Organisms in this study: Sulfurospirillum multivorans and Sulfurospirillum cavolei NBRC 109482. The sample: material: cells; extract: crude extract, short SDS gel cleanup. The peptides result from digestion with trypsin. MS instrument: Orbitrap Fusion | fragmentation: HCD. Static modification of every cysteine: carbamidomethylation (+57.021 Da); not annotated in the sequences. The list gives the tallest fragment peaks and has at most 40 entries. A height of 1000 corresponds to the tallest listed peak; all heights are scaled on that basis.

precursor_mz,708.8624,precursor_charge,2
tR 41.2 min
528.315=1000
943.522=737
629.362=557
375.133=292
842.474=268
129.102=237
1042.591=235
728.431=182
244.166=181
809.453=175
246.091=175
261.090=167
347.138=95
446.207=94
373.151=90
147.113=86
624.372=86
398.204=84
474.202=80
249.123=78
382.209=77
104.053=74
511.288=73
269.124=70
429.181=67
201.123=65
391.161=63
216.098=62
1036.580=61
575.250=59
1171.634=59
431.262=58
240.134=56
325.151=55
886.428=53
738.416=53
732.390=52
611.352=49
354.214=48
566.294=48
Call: GGMEVTNVTPGNLK
Certainty: confident
Theoretical neutral mass: 1415.7079 Da | Intensity explained: 80% | Bonds covered: 9 of 13 | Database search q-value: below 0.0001 | Protein match: Succinyl-diaminopimelate desuccinylase (dapE, A0AA86AK03) | Species: Sulfurospirillum multivorans | Neutral mass: 1415.710 Da
Ions assigned:
528.315=1000 [y5]
943.522=737 [y9]
629.362=557 [y6]
375.133=292 [b4]
842.474=268 [y8]
129.102=237 [y1-H2O]
1042.591=235 [y10]
728.431=182 [y7]
244.166=181 [n/a]
809.453=175 [n/a]
246.091=175 [b3]
261.090=167 [int ME]
347.138=95 [a4]
446.207=94 [a5]
373.151=90 [n/a]
147.113=86 [y1]
624.372=86 [n/a]
398.204=84 [n/a]
474.202=80 [b5]
249.123=78 [n/a]
382.209=77 [int PGNL]
104.053=74 [imm. M]
511.288=73 [y5-NH3]
269.124=70 [int PGN]
429.181=67 [n/a]
201.123=65 [int VT]
391.161=63 [n/a]
216.098=62 [int TN]
1036.580=61 [n/a]
575.250=59 [b6]
1171.634=59 [y11]
431.262=58 [y4]
240.134=56 [n/a]
325.151=55 [n/a]
886.428=53 [n/a]
738.416=53 [n/a]
732.390=52 [n/a]
611.352=49 [y6-H2O]
354.214=48 [n/a]
566.294=48 [n/a]